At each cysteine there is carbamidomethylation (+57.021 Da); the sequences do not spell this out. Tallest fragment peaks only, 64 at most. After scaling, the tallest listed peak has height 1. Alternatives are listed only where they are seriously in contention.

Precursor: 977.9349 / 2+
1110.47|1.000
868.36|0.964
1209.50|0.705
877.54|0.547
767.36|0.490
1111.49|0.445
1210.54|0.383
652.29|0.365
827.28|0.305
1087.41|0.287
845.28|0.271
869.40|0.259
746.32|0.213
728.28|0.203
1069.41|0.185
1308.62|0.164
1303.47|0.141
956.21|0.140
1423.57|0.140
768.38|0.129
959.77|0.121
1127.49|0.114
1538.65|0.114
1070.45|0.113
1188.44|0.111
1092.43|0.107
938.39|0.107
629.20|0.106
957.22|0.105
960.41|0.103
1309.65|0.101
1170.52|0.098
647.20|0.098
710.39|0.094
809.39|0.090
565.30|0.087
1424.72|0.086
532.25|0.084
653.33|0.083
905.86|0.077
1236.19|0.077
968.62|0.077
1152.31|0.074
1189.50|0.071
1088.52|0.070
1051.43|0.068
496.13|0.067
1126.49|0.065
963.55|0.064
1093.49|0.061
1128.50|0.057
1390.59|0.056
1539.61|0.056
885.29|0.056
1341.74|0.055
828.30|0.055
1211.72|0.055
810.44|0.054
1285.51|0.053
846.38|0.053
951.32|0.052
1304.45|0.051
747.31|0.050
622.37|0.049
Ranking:
- SGGGSADDVVELTDSNFER - secure, 99%
PTMs: none | Chemical formula: C79H123N23O35 | Theoretical neutral mass: 1953.8552 Da | Precursor error: +0.0 ppm | Matched intensity: 83% | Bonds covered: 11 of 18 | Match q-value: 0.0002 | Residues whose order the peaks leave open: S1-G2, G4-A6, E11-L12, N16-R19
Interpreted peaks:
* 565.30 = y4
* 652.29 = y5
* 767.36 = y6
* 868.36 = y7
* 1110.47 = y9
* 1209.50 = y10
* 1308.62 = y11
* 1423.57 = y12
* 1538.65 = y13
* 877.54 = y16++
* 905.86 = y17++
* 532.25 = b7
* 647.20 = b8
* 746.32 = b9
* 845.28 = b10
* 1087.41 = b12
* 1188.44 = b13
* 1303.47 = b14
* 1390.59 = b15
* 963.55 = y8-H2O
* 1092.43 = y9-H2O
* 629.20 = b8-H2O
* 728.28 = b9-H2O
* 827.28 = b10-H2O
* 1069.41 = b12-H2O
* 1170.52 = b13-H2O
* 1285.51 = b14-H2O
* 653.33 = y5 M+1
* 747.31 = b9 M+1
* 768.38 = y6 M+1
* 846.38 = b10 M+1
* 869.40 = y7 M+1
* 1070.45 = b12-H2O M+1
* 1088.52 = b12 M+1
* 1111.49 = y9 M+1
* 1189.50 = b13 M+1
* 1210.54 = y10 M+1
* 1304.45 = b14 M+1
* 1309.65 = y11 M+1
* 1424.72 = y12 M+1
* 1539.61 = y13 M+1

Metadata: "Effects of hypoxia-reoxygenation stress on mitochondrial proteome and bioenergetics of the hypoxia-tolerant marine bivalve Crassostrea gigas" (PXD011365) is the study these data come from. Organism(s): Magallana gigas. Sample details: material: gill mitochondria; extract: phosphoprotein-enriched mitochondrial proteins. Proteins were digested with trypsin. Fragment m/z values are accurate only to about 0.5.